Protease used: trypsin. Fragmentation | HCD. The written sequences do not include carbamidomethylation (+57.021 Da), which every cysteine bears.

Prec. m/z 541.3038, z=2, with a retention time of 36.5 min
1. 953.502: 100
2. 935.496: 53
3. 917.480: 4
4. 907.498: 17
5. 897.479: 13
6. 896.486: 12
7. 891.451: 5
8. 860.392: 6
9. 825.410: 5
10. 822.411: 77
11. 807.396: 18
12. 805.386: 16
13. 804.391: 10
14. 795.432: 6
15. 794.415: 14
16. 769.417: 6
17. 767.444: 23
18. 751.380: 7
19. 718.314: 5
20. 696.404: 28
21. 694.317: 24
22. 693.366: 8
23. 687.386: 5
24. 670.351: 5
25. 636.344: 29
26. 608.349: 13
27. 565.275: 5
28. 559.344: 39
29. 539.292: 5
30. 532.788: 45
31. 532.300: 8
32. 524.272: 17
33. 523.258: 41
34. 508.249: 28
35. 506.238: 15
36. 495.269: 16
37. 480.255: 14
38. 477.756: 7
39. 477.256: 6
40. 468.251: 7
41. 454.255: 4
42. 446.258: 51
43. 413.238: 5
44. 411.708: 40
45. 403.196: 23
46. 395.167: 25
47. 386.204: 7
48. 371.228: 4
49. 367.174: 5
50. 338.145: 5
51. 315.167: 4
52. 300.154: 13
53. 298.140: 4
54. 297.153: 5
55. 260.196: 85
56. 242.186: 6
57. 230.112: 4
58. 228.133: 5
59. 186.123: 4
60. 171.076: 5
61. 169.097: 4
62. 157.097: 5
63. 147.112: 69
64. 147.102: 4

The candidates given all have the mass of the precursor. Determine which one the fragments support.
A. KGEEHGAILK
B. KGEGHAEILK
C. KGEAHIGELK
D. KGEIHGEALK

C

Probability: 99%
Peak annotations:
953.502: y9
260.196: y2
822.411: b8
147.112: y1
935.496: b9
446.258: y4
532.788: precursor-NH3(2+)
523.258: b5
411.708: b8(2+)
559.344: y5
636.344: b6
696.404: y6
395.167: int. GEAH
767.444: y7
403.196: b8-NH3(2+)
907.498: a9
495.269: a5
805.386: b8-NH3
506.238: b5-NH3
794.415: a8
608.349: a6
300.154: int. IGE
896.486: y8
804.391: b8-H2O
532.300: precursor-H2O(2+)
693.366: b7
386.204: b4
477.756: y9(2+) 13C
468.251: b9(2+)
242.186: y2-H2O
477.256: y9(2+)
338.145: int. EAH
413.238: int. IGEL
297.153: b3-H2O
917.480: b9-H2O
186.123: b2
169.097: b2-NH3
315.167: b3
298.140: b3-NH3
371.228: y3-H2O